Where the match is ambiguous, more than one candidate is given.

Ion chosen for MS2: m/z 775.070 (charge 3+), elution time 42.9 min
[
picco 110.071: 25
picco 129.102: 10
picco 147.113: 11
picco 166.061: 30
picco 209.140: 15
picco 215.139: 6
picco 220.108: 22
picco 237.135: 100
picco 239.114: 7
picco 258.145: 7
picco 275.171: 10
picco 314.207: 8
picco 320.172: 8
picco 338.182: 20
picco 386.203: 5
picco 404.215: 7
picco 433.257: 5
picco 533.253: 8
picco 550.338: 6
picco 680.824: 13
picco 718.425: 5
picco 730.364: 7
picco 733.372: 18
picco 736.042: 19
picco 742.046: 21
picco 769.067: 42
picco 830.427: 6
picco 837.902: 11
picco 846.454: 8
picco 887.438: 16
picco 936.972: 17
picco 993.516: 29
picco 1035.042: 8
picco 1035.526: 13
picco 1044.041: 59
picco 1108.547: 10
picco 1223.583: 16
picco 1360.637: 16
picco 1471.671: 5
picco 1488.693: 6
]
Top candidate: VHTIVVSVQHDDFISLEEQK - 99%
Chemical formula: C103H163N27O34; Organism: Scophthalmus maximus; Observed mass: 2322.188 Da
Peak identities:
110.071 → immonium H
129.102 → y1-H2O+
147.113 → y1+
209.140 → a2+
215.139 → TI internal
237.135 → b2+
239.114 → HT internal
258.145 → y2-NH3+
275.171 → y2+
314.207 → TIV internal
320.172 → b3-H2O+
338.182 → b3+
386.203 → y3-H2O+
404.215 → y3+
433.257 → b4-H2O+
533.253 → y4+
550.338 → b5+
680.824 → y11++
718.425 → b7-H2O+
730.364 → b13-H2O++
733.372 → y6+
742.046 → y19+++
769.067 → prec-H2O+++
830.427 → b15-H2O++
837.902 → y14++
846.454 → y7+
887.438 → y15++
936.972 → y16++
993.516 → y8+
1035.042 → y18-H2O++
1035.526 → y18-NH3++
1044.041 → y18++
1108.547 → y9+
1223.583 → y10+
1360.637 → y11+
1471.671 → y12-NH3+
1488.693 → y12+

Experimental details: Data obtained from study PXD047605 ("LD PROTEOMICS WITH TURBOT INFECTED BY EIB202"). This sample is of Scophthalmus maximus origin. Sample details: material: liver lipid droplets; time: 48 hours post-injection; treatment: PBS injection (control). Enzyme used for proteolysis: trypsin. The instrument in this experiment was Q Exactive HF; ions were fragmented by HCD.